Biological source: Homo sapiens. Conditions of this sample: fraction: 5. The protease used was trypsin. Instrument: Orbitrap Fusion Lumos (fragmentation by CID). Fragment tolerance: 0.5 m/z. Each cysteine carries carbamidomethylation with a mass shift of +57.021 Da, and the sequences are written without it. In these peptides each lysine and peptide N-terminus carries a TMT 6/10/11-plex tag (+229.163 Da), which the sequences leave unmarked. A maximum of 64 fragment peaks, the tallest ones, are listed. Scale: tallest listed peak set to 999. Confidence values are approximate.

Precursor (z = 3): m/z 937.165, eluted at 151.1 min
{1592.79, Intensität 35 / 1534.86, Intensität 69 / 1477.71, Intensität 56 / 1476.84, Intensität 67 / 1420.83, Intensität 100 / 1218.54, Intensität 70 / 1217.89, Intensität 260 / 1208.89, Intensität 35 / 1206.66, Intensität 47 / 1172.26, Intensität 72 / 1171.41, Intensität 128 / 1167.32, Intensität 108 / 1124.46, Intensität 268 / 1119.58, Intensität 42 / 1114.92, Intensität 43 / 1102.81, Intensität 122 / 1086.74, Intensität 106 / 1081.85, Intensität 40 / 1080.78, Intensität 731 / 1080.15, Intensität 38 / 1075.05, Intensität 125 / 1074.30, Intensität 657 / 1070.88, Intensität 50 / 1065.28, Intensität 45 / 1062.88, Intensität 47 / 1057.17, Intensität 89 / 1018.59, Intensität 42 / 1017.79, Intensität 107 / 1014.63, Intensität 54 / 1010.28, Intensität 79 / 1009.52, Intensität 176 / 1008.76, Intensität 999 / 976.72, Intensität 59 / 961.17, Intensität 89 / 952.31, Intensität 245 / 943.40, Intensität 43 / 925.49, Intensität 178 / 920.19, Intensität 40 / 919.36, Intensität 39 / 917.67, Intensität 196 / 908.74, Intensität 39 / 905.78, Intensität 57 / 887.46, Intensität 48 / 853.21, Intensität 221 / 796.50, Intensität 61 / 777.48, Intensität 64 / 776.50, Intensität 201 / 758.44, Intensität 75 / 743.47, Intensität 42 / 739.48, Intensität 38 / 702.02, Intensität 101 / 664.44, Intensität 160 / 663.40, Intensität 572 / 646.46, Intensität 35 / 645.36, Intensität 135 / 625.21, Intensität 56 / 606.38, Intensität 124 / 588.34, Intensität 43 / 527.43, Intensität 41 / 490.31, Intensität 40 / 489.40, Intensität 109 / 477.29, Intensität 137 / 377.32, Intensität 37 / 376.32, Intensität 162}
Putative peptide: LLASEGSTMDEIDLESILGETK (0.99)
Modifications: only the fixed ones; Chemical formula: C115[13C]8H207N25[15N]2O44S; Calculated monoisotopic mass: 2808.4720 Da; Matched intensity: 59%; Bond coverage: 14 of 21; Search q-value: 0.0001; Protein match: Chromodomain-helicase-DNA-binding protein 1-like (CHD1L, Q86WJ1); Position in protein: 525-546; Neutral mass: 2808.473 Da
Assignments: 376.32: y1 | 377.32: y1 M+1 | 477.29: y2 | 527.43: b3 | 588.34: y3-H2O | 606.38: y3 | 645.36: y4-H2O | 663.40: y4 | 664.44: y4 M+1 | 743.47: b5 | 758.44: y5-H2O | 776.50: y5 | 777.48: y5 M+1 | 796.50: b13++ | 853.21: b14++ | 887.46: b7 | 917.67: b15++ | 961.17: b16++ | 976.72: y7 | 1008.76: b17-H2O++ | 1017.79: b17++ | 1074.30: b18++ | 1102.81: b19++ | 1119.58: b9 | 1167.32: b20++ | 1206.66: a10 | 1217.89: b21++ | 1476.84: b12 | 1477.71: b12 M+1